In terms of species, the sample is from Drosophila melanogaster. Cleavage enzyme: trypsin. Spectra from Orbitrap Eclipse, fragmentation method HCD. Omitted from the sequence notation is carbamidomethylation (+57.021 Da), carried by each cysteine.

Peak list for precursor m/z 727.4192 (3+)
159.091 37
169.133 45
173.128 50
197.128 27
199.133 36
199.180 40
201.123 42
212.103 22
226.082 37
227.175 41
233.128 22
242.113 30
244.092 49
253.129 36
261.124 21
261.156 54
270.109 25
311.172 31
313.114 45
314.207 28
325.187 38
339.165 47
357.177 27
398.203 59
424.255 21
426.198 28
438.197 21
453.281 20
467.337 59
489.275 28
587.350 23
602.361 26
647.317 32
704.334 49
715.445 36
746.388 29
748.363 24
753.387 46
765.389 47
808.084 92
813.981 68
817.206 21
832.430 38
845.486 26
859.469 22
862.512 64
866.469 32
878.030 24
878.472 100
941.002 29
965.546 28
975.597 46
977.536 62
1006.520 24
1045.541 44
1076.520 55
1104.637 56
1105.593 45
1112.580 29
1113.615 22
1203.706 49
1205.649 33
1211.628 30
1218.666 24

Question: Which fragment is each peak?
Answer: 261.156 (y2) | 587.350 (y5) | 715.445 (y6) | 862.512 (y7) | 975.597 (y8) | 1104.637 (y9) | 1203.706 (y10) | 602.361 (y10 2+) | 813.981 (y14 2+) | 878.030 (y15 2+) | 313.114 (b3) | 426.198 (b4) | 765.389 (b7) | 878.472 (b8) | 977.536 (b9) | 489.275 (b9 2+) | 1205.649 (b11) | 845.486 (y7-NH3) | 748.363 (b7-NH3) | 398.203 (a4) | 325.187 (internal PNI) | 424.255 (internal PNIV) | 453.281 (internal NIKP)

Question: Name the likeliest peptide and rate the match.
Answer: [Gln->pyro-Glu]-QSNIKPNIVVEIFKQVVNK
Match probability: 99%
Probable second peptide in the scan: ENLMPYFPRIMTVLQGCLVKDCPK (4+, m/z 728.12): 244.092 (b2) | 357.177 (b3) | 647.317 (y5) | 746.388 (y6) | 859.469 (y7) | 1076.520 (y9)